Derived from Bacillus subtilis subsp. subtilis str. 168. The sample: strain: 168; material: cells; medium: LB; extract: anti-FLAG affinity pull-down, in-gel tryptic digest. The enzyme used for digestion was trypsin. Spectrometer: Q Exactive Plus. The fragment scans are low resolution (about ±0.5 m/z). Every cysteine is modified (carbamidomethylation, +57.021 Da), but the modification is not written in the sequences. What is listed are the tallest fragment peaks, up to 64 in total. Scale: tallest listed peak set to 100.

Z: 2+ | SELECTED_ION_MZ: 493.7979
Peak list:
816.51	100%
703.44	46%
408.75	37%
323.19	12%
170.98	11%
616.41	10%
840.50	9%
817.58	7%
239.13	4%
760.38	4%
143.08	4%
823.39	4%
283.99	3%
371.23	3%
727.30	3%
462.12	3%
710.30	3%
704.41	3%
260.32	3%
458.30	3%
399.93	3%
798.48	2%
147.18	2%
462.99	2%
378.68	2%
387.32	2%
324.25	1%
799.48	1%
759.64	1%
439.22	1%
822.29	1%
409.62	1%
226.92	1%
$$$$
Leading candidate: AVISNEILK [near certain, 99%]
Mods: none
Theoretical neutral mass: 985.5808 Da
Precursor mass error: +0.5 ppm
Matched intensity: 86%
Taxon: Bacillus subtilis
Measured neutral mass: 985.581 Da
Residues whose order the peaks leave open: N5-I7
Peak labels:
| m/z | ion |
|---|---|
| 143.08 | a2 |
| 147.18 | y1 |
| 170.98 | b2 |
| 260.32 | y2 |
| 371.23 | b4 |
| 399.93 | y7-H2O++ |
| 408.75 | y7++ |
| 458.30 | y8++ |
| 616.41 | y5 |
| 703.44 | y6 |
| 704.41 | y6 isotope |
| 710.30 | b7-NH3 |
| 727.30 | b7 |
| 798.48 | y7-H2O |
| 816.51 | y7 |
| 817.58 | y7 isotope |
| 823.39 | b8-NH3 |
| 840.50 | b8 |